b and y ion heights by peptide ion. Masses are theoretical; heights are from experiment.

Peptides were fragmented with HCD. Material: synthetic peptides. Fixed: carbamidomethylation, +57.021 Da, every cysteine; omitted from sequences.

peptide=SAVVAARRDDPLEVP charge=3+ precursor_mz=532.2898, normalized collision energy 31
116.07, 42 (y1)
159.08, 2 (b2)
215.14, 3 (y2)
258.14, 2 (b3)
463.76, 4 (b9++)
521.28, 47 (b10++)
569.80, 2 (b11++)
626.34, 11 (b12++)
669.36, 2 (y12++)
690.87, 100 (b13++)
718.90, 1 (y13++)
740.40, 26 (b14++)
1041.54, 2 (b10)

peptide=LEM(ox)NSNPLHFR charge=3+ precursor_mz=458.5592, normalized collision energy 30
175.12, 25 (y1)
230.13, 6 (y3++)
243.13, 60 (b2)
322.19, 26 (y2)
335.20, 32 (y5++)
392.22, 4 (y6++)
435.73, 8 (y7++)
459.25, 90 (y3)
572.33, 20 (y4)
630.79, 7 (y10++)
669.38, 100 (y5)
705.29, 5 (b6)
783.43, 18 (y6)
870.46, 20 (y7)
984.50, 17 (y8)

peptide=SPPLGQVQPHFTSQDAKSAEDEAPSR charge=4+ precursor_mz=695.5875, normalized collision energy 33
175.12, 24 (y1)
185.09, 79 (b2)
282.14, 26 (b3)
359.20, 25 (y3)
430.24, 39 (y4)
545.26, 17 (y10++)
559.28, 48 (y5)
580.78, 29 (y11++)
658.30, 11 (y18+++)
674.31, 53 (y6)
745.84, 13 (y14++)
795.71, 26 (y22+++)
796.36, 32 (y15++)
803.35, 31 (y7)
833.40, 17 (y23+++)
845.91, 12 (b16++)
865.75, 43 (y24+++)
869.90, 20 (y16++)
874.39, 46 (y8)
938.43, 26 (y17++)
961.42, 94 (y9)
986.95, 100 (y18++)
1089.52, 16 (y10)
1100.52, 13 (y20++)
1160.55, 20 (y11)
1193.06, 11 (y22++)

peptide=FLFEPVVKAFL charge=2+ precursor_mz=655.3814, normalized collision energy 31
132.10, 9 (y1)
261.16, 100 (b2)
279.17, 11 (y2)
387.25, 38 (y7++)
408.23, 22 (b3)
478.30, 30 (y4)
537.27, 11 (b4)
577.37, 20 (y5)
773.49, 85 (y7)
902.53, 10 (y8)
1031.59, 11 (b9)
1049.60, 17 (y9)

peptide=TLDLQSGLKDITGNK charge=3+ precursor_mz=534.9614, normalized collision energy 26
147.11, 1 (y1)
215.14, 12 (b2)
261.16, 1 (y2)
318.18, 1 (y3)
330.17, 3 (b3)
419.22, 1 (y4)
473.27, 1 (y9++)
516.79, 2 (y10++)
532.31, 1 (y5)
580.82, 5 (y11++)
637.36, 10 (y12++)
647.34, 1 (y6)
694.87, 100 (y13++)
751.41, 9 (y14++)
775.43, 1 (y7)
945.54, 1 (y9)
1032.57, 2 (y10)

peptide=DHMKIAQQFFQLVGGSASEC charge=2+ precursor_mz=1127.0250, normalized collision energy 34
179.05, 100 (y1)
253.09, 80 (b2)
308.09, 38 (y2)
384.13, 54 (b3)
395.12, 48 (y3)
466.16, 16 (y4)
512.23, 27 (b4)
553.19, 6 (y5)
610.21, 7 (y6)
623.81, 21 (b10++)
625.31, 43 (b5)
667.24, 33 (y7)
687.83, 46 (b11++)
696.35, 40 (b6)
744.38, 25 (b12++)
766.30, 20 (y8)
793.91, 4 (b13++)
822.42, 3 (b14++)
824.41, 30 (b7)
879.39, 6 (y9)
952.47, 28 (b8)
1099.54, 28 (b9)
1246.60, 27 (b10)
1374.66, 27 (b11)
1487.75, 27 (b12)
1586.81, 24 (b13)

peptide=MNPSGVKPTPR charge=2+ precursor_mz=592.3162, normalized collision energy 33
175.12, 1 (y1)
246.09, 17 (b2)
272.17, 2 (y2)
299.69, 1 (y5++)
343.14, 1 (b3)
373.22, 1 (y3)
377.73, 4 (y7++)
421.25, 7 (y8++)
430.18, 1 (b4)
469.77, 100 (y9++)
470.27, 65 (y4)
487.20, 1 (b5)
526.80, 13 (y10++)
586.27, 2 (b6)
598.37, 12 (y5)
697.44, 3 (y6)
754.46, 12 (y7)
841.49, 9 (y8)
938.54, 35 (y9)
1052.58, 2 (y10)